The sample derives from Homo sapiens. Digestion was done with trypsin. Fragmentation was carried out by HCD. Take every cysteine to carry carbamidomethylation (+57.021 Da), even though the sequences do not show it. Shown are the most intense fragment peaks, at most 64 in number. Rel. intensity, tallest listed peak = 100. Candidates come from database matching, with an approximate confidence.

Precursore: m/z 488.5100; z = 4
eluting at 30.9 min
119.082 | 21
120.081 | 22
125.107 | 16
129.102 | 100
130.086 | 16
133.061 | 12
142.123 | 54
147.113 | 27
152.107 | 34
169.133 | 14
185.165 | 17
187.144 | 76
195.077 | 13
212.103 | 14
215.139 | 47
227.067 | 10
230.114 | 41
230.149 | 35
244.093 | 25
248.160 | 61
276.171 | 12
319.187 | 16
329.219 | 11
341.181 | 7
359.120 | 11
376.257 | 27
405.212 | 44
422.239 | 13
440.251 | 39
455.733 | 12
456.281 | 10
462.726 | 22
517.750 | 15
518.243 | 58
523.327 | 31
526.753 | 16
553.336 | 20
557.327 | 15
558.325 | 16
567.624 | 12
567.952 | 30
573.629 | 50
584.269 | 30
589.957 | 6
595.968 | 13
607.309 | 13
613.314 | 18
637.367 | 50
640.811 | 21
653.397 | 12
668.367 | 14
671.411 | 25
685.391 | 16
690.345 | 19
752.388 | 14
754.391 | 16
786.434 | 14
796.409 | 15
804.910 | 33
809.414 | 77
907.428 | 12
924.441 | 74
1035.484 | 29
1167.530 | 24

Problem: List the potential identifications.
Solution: LTQTKVIDQDGDNFKTK
Confidence in the match: near certain

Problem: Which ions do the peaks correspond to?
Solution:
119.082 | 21 unknown
120.081 | 22 immonium F
125.107 | 16 unknown
129.102 | 100 y1-H2O
130.086 | 16 y1-NH3
133.061 | 12 unknown
142.123 | 54 unknown
147.113 | 27 y1
152.107 | 34 unknown
169.133 | 14 unknown
185.165 | 17 unknown
187.144 | 76 a2
195.077 | 13 unknown
212.103 | 14 int(TQ-H2O)
215.139 | 47 b2
227.067 | 10 unknown
230.114 | 41 int(TQ)
230.149 | 35 y2-H2O
244.093 | 25 int(DQ)
248.160 | 61 y2
276.171 | 12 int(FK)
319.187 | 16 y5^2
329.219 | 11 int(TKV)
341.181 | 7 unknown
359.120 | 11 int(DQD)
376.257 | 27 y3
405.212 | 44 y7^2
422.239 | 13 unknown
440.251 | 39 unknown
455.733 | 12 unknown
456.281 | 10 int(KVID)
462.726 | 22 y8^2
517.750 | 15 y9-H2O^2
518.243 | 58 y9-NH3^2
523.327 | 31 y4
526.753 | 16 y9^2
553.336 | 20 unknown
557.327 | 15 unknown
558.325 | 16 unknown
567.624 | 12 unknown
567.952 | 30 unknown
573.629 | 50 unknown
584.269 | 30 y10^2
589.957 | 6 unknown
595.968 | 13 unknown
607.309 | 13 unknown
613.314 | 18 y16^3
637.367 | 50 y5
640.811 | 21 y11^2
653.397 | 12 b6-H2O
668.367 | 14 unknown
671.411 | 25 b6
685.391 | 16 unknown
690.345 | 19 y12^2
752.388 | 14 y6
754.391 | 16 y13^2
786.434 | 14 unknown
796.409 | 15 y14-NH3^2
804.910 | 33 y14^2
809.414 | 77 y7
907.428 | 12 unknown
924.441 | 74 y8
1035.484 | 29 y9-NH3
1167.530 | 24 y10

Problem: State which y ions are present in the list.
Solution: y1, y2, y3, y4, y5, y6, y7, y8, y9, y10, y11, y12, y13, y14 and y16.

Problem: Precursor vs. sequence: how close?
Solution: The calculated m/z equals 488.5087; accordingly, the error equals +2.6 ppm.

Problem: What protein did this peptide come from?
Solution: Retinol-binding protein 2 (RBP2, P50120), residues 37 to 53.

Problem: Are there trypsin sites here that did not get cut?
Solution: Total missed: 2 (after K5 and K15).